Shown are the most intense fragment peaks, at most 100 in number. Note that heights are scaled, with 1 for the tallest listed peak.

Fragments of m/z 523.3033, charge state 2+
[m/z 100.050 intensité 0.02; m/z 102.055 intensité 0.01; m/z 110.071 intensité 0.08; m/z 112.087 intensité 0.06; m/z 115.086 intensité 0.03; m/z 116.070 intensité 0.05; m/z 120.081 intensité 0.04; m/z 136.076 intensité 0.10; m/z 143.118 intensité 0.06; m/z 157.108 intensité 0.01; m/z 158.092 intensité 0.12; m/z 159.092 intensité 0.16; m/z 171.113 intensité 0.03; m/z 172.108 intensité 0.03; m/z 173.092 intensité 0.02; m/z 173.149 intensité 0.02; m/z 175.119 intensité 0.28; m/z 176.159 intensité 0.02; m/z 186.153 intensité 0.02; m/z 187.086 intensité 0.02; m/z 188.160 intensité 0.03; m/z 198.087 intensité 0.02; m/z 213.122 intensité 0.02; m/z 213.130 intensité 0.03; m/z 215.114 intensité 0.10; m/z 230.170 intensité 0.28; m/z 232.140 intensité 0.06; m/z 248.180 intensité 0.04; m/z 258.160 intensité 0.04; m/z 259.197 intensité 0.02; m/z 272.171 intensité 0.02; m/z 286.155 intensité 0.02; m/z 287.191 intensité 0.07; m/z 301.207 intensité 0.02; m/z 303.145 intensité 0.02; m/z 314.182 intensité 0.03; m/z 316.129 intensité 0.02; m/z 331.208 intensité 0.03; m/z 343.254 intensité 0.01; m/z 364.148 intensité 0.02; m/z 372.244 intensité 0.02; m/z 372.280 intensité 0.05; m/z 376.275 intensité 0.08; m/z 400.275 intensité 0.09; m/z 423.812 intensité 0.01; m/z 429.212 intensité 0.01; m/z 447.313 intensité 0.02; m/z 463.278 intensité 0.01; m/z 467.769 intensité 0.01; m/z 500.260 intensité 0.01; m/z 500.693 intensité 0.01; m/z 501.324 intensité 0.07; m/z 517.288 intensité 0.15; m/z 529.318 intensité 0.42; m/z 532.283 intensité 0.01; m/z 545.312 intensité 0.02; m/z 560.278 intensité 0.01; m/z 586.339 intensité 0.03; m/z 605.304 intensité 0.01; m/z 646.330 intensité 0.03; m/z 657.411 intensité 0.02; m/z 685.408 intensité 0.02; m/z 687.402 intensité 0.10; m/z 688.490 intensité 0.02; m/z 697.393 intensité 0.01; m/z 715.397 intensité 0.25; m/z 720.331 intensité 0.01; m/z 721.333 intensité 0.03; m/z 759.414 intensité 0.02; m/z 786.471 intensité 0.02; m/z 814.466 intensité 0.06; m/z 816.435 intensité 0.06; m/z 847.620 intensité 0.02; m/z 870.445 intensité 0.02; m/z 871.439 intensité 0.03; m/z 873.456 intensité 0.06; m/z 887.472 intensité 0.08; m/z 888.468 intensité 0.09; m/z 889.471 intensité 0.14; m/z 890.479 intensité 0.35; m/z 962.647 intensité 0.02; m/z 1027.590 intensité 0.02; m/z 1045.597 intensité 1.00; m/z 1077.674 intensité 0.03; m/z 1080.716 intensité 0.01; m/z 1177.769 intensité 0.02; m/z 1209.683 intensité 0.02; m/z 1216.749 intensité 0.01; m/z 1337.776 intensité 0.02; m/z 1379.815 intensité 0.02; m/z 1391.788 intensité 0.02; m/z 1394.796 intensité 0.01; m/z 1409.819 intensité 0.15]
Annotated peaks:
175.119 y1
232.140 y2
331.208 y3
517.288 y4
646.330 y5
759.414 y6
287.191 b1
400.275 b2
529.318 b3
715.397 b4
814.466 b5
157.108 y1-H2O
158.092 y1-NH3
215.114 y2-NH3
314.182 y3-NH3
500.260 y4-NH3
697.393 b4-H2O
259.197 a1
372.280 a2
501.324 a3
687.402 a4
786.471 a5
1045.597 parent
429.212 int LEW
102.055 immonium E
112.087 immonium R-NH3
159.092 immonium W
230.170 whole tag
Peptide matches:
1) [TMT6plex]-GLEWVGR (prob. 99%)
Modified residues: a TMT 6/10/11-plex tag on the N-terminus
Molecular formula: C45[13C]4H77N12[15N]O12
Calculated monoisotopic mass: 1044.5919 Da
Intensity explained: 60%
Cleavages seen: 6 of 6
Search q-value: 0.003

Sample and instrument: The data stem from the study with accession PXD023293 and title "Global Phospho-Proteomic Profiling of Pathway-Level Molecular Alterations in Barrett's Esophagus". Sampled organism(s): Homo sapiens. Experimental condition: material: esophageal biopsy; multiplexed: Barrett's esophagus, paired adjacent normal and non-Barrett's control biopsies. Cleavage enzyme: trypsin. The measurements were made on Q Exactive HF-X. The peak lists were processed by MaxQuant, which moves fragments of known charge to their 1+ m/z.